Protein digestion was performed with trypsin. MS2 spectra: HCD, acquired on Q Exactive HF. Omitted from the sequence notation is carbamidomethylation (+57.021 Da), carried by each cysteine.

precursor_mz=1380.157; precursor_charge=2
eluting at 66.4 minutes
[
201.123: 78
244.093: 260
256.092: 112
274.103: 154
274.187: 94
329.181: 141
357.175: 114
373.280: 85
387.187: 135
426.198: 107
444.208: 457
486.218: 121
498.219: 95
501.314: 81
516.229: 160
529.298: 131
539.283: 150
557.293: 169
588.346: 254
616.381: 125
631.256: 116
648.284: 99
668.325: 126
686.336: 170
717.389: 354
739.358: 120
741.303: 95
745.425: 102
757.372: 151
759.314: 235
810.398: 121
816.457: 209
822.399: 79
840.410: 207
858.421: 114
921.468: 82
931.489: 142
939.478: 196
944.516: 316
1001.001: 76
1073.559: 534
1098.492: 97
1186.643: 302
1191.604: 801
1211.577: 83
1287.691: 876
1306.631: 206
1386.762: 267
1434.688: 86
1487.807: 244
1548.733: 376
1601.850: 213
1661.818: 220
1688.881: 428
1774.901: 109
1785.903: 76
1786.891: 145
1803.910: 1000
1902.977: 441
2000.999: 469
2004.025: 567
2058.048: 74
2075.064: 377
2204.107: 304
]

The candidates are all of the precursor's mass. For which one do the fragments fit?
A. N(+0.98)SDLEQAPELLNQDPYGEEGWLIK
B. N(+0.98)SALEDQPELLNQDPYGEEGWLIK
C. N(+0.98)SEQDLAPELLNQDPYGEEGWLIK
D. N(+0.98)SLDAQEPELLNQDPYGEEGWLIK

B, that is, N(+0.98)SALEDQPELLNQDPYGEEGWLIK.

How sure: very likely, 95%
Peaks accounted for: 256.092 -> b3-18, 274.103 -> b3, 373.280 -> y3, 387.187 -> b4, 486.218 -> int. LEDQ, 498.219 -> b5-18, 516.229 -> b5, 616.381 -> y5, 631.256 -> b6, 741.303 -> b7-18, 745.425 -> y6, 759.314 -> b7, 822.399 -> y14-18^2, 931.489 -> y8, 1001.001 -> y17^2, 1098.492 -> b10, 1191.604 -> y10, 1211.577 -> b11, 1306.631 -> y11, 1434.688 -> y12, 1548.733 -> y13, 1661.818 -> y14, 1774.901 -> y15, 2000.999 -> y17